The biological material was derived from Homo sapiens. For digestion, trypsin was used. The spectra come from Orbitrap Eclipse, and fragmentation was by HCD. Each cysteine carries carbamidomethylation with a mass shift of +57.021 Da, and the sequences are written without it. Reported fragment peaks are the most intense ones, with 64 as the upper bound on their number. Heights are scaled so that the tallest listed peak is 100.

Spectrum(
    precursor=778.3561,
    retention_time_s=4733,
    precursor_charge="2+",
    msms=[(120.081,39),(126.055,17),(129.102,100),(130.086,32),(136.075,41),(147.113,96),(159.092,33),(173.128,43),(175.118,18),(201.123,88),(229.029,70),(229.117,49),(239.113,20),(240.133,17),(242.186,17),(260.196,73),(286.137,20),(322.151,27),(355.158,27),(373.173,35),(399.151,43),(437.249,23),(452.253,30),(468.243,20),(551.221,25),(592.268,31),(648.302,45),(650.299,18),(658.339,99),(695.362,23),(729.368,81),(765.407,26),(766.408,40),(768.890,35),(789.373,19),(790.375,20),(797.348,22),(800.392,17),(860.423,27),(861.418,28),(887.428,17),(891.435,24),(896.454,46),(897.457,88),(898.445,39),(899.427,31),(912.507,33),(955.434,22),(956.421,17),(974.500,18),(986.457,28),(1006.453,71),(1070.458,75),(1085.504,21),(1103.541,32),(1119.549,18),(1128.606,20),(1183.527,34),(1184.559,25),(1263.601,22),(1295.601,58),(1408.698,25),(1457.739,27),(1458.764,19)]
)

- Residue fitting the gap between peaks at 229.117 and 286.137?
  The gap comes to 57.020. The residue that fits is glycine (G), residue mass 57.021.

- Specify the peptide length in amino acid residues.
  It contains 14 residues.

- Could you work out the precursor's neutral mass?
  Applying (m/z − 1.00728) × 2 yields 1554.698 Da.

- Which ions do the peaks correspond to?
  201.123 a2
1070.458 y9
1006.453 y9-64
229.117 b2
120.081 immonium F
373.173 b4
1183.527 y10
592.268 y10^2
322.151 y2
355.158 b4-18
551.221 y4
955.434 y8
797.348 y6
286.137 b3
468.243 b5-18
650.299 y5
175.118 y1
1119.549 b11

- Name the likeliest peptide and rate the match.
  DLGSLN[+0.9840]GTFVNDM[+15.9949]R [highly likely]

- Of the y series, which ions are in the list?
  y1, y2, y4, y5, y6, y8, y9 and y10.

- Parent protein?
  Centrosomal protein of 170 kDa protein B (CEP170B, Q9Y4F5), residues 59 to 72.

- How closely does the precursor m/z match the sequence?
  The error is -0.5 ppm relative to the theoretical m/z of 778.3565.

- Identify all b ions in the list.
  b2, b3, b4 and b11.